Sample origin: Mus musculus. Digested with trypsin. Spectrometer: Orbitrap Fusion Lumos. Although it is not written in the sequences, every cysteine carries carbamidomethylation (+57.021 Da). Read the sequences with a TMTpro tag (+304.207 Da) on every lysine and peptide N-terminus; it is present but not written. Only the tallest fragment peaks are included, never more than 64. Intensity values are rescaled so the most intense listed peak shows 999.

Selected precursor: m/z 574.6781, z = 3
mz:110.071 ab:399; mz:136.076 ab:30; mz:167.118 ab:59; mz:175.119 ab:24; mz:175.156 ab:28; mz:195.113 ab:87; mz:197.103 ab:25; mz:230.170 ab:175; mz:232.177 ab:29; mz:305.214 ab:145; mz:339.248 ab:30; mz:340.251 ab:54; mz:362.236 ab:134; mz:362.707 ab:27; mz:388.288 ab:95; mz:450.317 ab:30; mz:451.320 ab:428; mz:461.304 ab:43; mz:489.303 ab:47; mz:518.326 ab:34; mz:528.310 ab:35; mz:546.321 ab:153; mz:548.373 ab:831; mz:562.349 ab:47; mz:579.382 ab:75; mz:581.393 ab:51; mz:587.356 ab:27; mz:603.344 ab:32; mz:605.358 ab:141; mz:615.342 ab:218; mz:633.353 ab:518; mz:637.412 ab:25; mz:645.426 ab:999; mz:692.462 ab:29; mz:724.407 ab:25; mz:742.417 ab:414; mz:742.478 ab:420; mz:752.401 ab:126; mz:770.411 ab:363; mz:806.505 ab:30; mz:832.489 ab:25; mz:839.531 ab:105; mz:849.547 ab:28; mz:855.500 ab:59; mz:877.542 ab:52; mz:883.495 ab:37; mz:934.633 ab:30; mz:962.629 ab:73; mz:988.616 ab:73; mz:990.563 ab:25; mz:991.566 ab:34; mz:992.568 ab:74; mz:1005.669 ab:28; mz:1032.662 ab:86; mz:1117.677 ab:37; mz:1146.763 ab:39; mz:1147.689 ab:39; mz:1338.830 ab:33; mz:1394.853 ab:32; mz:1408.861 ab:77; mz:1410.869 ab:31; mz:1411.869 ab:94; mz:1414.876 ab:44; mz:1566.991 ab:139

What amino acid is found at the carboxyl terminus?
Lysine, i.e. K.

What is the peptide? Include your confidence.
GPSSHLPPPPK - very high, 99%

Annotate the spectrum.
645.426 y3
548.373 y2
633.353 b4
451.320 y1
742.478 y4
742.417 a5
110.071 Imm-H
770.411 b5
615.342 b4-18
546.321 b3
305.214 tag ion
605.358 a4
362.236 b1
752.401 b5-18
839.531 y5
195.113 int PP
167.118 int PP-28
855.500 a6
883.495 b6
528.310 b3-18
518.326 a3